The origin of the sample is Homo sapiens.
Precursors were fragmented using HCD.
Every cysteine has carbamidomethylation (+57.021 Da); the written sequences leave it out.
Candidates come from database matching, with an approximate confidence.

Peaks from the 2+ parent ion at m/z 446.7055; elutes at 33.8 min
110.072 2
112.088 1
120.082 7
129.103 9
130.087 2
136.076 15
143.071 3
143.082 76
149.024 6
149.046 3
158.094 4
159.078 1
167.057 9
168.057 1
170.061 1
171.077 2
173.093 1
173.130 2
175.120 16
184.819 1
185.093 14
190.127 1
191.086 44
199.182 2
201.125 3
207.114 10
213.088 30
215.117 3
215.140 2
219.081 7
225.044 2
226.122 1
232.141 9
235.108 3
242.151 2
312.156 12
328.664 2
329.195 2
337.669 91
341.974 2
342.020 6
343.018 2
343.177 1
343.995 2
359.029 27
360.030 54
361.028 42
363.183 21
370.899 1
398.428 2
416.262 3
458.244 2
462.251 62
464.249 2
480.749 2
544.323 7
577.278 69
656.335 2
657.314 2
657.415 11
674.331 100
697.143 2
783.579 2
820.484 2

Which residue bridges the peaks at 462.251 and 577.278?
Observed difference: 115.027. Matching residue: aspartate (D). Residue mass: 115.027.

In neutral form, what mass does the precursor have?
The expression (m/z − 1.00728) × 2 evaluates to 891.396 Da.

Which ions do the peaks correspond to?
175.120 [y1 +R], 232.141 [y2 +G], 363.183 [y3 +M], 462.251 [y4 +V], 577.278 [y5 +D], 674.331 [y6 +P], 337.669 [y6^2], 219.081 [b2 +SM], 158.094 [y1-NH3], 215.117 [y2-NH3], 328.664 [y6-H2O^2], 191.086 [a2], 185.093 [internal PD-CO], 213.088 [internal PD], 312.156 [internal PDV], 112.088 [imm R-NH3]

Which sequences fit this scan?
SMPDVMGR (very strong)

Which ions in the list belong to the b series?
b2.

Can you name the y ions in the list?
y1, y2, y3, y4, y5 and y6.